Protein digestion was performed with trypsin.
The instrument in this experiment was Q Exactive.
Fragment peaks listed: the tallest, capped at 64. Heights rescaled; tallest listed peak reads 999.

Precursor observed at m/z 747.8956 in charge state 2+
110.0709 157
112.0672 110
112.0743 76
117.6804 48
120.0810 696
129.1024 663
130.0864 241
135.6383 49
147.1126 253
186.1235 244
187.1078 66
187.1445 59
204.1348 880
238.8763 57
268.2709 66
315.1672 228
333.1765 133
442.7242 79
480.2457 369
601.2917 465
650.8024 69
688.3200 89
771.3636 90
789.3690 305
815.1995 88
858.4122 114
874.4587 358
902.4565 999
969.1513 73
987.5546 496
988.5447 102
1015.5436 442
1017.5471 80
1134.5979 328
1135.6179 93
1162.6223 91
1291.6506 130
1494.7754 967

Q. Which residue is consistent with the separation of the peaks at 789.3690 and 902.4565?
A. The gap is 113.0875, which matches leucine or isoleucine (L/I), residue mass 113.0841.

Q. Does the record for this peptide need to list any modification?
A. No, nothing to report.

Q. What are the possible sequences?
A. RSELDSTLIFEGK, 99%

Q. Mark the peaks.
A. y1 (147.1126) | y2 (204.1348) | y3 (333.1765) | y4 (480.2457) | b5 (601.2917) | b6 (688.3200) | b7 (789.3690) | b8 (902.4565) | b9 (1015.5436) | b10 (1162.6223) | b11 (1291.6506) | y1-H2O (129.1024) | y1-NH3 (130.0864) | y2-H2O (186.1235) | y2-NH3 (187.1078) | y3-H2O (315.1672) | b7-H2O (771.3636) | b8-H2O++ (442.7242) | a8 (874.4587) | precursor (1494.7754) | F immonium (120.0810)

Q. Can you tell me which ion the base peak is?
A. The ion b8 accounts for m/z 902.4565: the first 8 residues (RSELDSTL), charge 1+.

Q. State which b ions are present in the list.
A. b5, b6, b7, b8, b9, b10 and b11.

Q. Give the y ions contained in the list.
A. y1, y2, y3 and y4.

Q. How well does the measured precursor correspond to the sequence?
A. Referenced to the computed m/z of 747.8936, the error is +2.7 ppm.